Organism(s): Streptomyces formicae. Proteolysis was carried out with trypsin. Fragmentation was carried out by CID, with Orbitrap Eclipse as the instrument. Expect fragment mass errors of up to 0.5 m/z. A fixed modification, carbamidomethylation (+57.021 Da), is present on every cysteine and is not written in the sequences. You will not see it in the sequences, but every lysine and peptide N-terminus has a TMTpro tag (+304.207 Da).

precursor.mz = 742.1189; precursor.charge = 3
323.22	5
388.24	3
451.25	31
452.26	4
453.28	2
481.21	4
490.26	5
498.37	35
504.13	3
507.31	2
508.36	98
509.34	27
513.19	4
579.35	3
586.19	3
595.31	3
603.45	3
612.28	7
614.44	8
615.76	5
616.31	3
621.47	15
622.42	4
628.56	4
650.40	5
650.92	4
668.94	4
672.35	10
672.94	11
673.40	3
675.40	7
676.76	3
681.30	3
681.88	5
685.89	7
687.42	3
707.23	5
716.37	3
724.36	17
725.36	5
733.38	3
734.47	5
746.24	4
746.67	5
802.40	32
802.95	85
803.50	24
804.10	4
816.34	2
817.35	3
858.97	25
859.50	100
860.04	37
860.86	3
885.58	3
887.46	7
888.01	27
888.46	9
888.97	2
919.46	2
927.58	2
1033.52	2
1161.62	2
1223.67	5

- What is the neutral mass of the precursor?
  (m/z − 1.00728) × 3 = 2223.335 Da.

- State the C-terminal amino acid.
  Lysine, symbol K.

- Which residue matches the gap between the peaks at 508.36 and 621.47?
  A difference of 113.11 is observed; it matches leucine or isoleucine (L/I), residue mass 113.08.

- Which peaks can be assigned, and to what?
  y1 +K = 451.25, y2 +G = 508.36, y3 +L = 621.47, y4 +I = 734.47, b4 = 675.40, b6 +PL = 885.58, b8 +FE = 1161.62, b12^2 = 802.95, b13^2 +L = 859.50, b14^2 +G = 888.01, y3-H2O = 603.45, b10-H2O^2 = 672.35, y1 iso1 = 452.26, y2 iso1 = 509.34, y3 iso1 = 622.42

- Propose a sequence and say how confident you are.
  {"TVGLPLFESLEILGK": 0.99}

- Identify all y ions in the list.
  y1, y2, y3 and y4.

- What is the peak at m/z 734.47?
  You are looking at y4 at m/z 734.47, which corresponds to the last 4 residues (ILGK), charge 1+.